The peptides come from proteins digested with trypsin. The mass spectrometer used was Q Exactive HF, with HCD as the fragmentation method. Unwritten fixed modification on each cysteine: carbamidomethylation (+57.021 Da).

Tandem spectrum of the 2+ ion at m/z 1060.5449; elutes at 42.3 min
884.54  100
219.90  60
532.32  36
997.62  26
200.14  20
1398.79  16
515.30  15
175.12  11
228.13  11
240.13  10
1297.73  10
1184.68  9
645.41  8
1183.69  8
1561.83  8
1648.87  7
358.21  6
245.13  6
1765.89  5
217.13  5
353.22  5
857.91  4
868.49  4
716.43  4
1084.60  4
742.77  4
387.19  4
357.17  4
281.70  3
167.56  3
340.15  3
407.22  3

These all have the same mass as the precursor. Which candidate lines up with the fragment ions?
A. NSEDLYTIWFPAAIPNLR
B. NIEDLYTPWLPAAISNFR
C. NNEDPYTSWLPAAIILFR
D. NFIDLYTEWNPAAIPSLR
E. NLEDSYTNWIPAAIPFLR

E; NLEDSYTNWIPAAIPFLR. Number of matched b and y ions: 4 for A, 4 for B, 1 for C, 1 for D and 13 for E.

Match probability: 99%
Peak annotations: 175.12 [y1 +R], 532.32 [y4 +PFL], 645.41 [y5 +I], 716.43 [y6 +A], 884.54 [y8 +PA], 997.62 [y9 +I], 1183.69 [y10 +W], 1297.73 [y11 +N], 1398.79 [y12 +T], 1561.83 [y13 +Y], 1648.87 [y14 +S], 228.13 [b2 +NL], 357.17 [b3 +E], 515.30 [y4-NH3], 340.15 [b3-NH3], 200.14 [a2], 217.13 [int PF-CO], 240.13 [int PAA], 245.13 [int PF], 353.22 [int IPAA], 358.21 [int IPF], 1184.68 [y10 13C]